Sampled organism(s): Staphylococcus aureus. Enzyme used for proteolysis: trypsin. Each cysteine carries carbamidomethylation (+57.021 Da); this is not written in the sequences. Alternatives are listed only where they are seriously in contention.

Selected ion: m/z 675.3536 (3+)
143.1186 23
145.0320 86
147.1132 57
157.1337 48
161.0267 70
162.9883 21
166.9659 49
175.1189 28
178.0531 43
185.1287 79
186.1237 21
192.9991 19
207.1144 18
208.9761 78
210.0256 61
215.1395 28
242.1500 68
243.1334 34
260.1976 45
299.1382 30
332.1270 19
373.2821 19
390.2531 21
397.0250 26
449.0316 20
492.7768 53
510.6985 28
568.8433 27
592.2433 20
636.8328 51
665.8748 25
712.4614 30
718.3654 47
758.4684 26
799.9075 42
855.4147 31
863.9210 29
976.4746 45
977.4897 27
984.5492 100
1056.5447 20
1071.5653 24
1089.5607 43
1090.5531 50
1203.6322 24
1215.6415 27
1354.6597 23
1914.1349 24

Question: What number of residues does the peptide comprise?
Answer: Number of residues: 18.

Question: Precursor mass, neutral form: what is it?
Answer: Applying (m/z − 1.00728) × 3 yields 2023.039 Da.

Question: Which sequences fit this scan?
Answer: IAIQYYGSGSPENVEKIR
Assignment confidence: 99%

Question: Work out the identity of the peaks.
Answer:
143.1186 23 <?>
145.0320 86 <?>
147.1132 57 <?>
157.1337 48 <a2>
161.0267 70 <?>
162.9883 21 <?>
166.9659 49 <?>
175.1189 28 <y1>
178.0531 43 <?>
185.1287 79 <b2>
186.1237 21 <?>
192.9991 19 <?>
207.1144 18 <?>
208.9761 78 <?>
210.0256 61 <?>
215.1395 28 <?>
242.1500 68 <?>
243.1334 34 <?>
260.1976 45 <?>
299.1382 30 <?>
332.1270 19 <?>
373.2821 19 <?>
390.2531 21 <?>
397.0250 26 <?>
449.0316 20 <?>
492.7768 53 <y8++>
510.6985 28 <?>
568.8433 27 <?>
592.2433 20 <?>
636.8328 51 <y12++>
665.8748 25 <?>
712.4614 30 <?>
718.3654 47 <y13++>
758.4684 26 <?>
799.9075 42 <y14++>
855.4147 31 <y15-NH3++>
863.9210 29 <y15++>
976.4746 45 <?>
977.4897 27 <?>
984.5492 100 <y8>
1056.5447 20 <?>
1071.5653 24 <y9>
1089.5607 43 <?>
1090.5531 50 <?>
1203.6322 24 <?>
1215.6415 27 <y11>
1354.6597 23 <?>
1914.1349 24 <?>